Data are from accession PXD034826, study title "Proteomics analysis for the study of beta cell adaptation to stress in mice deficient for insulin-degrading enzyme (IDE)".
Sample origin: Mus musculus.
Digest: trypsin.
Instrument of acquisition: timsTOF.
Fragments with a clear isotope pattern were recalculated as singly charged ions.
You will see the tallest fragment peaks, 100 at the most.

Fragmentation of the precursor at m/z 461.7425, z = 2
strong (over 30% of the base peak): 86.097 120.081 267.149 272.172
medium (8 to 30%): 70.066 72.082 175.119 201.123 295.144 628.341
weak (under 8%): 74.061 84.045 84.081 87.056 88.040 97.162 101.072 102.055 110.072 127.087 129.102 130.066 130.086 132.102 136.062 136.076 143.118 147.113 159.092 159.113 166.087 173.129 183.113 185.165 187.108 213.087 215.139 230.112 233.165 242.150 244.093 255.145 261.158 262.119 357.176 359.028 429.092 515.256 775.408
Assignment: FFLQDPR
Confidence in the match: 98%
Formula: C44H63N11O11
Error: -0.4 ppm
Cleavages seen: 5 of 6
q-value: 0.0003
Observed mass: 921.470 Da
Order not fixed by the main ion series: Q4-D5
Fragment matches: 120.081: imm F, 272.172: y2+, 86.097: imm L/I, 267.149: a2+, 70.066: imm P, 628.341: y5+, 175.119: y1+, 295.144: b2+, 84.045: imm Q-NH3, 101.072: imm Q, 775.408: y6+, 357.176: int LQD, 515.256: y4+, 255.145: y2-NH3+, 244.093: int QD, 261.158: int FL, 242.150: int LQ, 213.087: int DP, 233.165: int FL-CO, 88.040: imm D